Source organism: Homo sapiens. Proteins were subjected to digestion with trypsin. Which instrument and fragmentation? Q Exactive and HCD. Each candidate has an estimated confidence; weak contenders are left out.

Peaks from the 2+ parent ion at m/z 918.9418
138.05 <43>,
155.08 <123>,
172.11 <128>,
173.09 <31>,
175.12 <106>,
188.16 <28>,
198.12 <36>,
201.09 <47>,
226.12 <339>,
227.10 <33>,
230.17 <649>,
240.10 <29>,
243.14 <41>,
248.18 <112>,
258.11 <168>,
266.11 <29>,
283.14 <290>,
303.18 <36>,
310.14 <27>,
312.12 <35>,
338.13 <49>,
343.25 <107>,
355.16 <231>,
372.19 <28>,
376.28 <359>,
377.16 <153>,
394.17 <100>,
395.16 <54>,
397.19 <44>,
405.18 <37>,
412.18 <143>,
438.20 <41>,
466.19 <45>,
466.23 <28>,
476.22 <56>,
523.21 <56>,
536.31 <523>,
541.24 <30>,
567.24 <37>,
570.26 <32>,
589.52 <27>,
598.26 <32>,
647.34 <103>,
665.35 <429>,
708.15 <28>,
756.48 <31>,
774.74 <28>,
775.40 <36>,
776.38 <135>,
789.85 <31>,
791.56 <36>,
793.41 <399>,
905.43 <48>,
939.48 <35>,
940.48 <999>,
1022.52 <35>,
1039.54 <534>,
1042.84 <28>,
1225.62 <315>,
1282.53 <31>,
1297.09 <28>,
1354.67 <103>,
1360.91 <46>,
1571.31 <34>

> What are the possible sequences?
AEGPQEWVFQEC(cam)K(tmt)
Confidence: high, 99%

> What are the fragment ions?
y1 376.28
y2 536.31
y3 665.35
y4 793.41
y5 940.48
y6 1039.54
y7 1225.62
y8 1354.67
b2 201.09
b3 258.11
b4 355.16
y3-18 647.34
y4-18 775.40
y4-17 776.38
y6-17 1022.52
b3-18 240.10
b5-17 466.19
a2 173.09
internal GP 155.08
internal PQ-28 198.12
internal PQ 226.12
internal GPQ 283.14
internal FQE 405.18
internal EGPQ 412.18
internal PQEW 541.24
whole tag 230.17

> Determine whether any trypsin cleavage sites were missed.
No.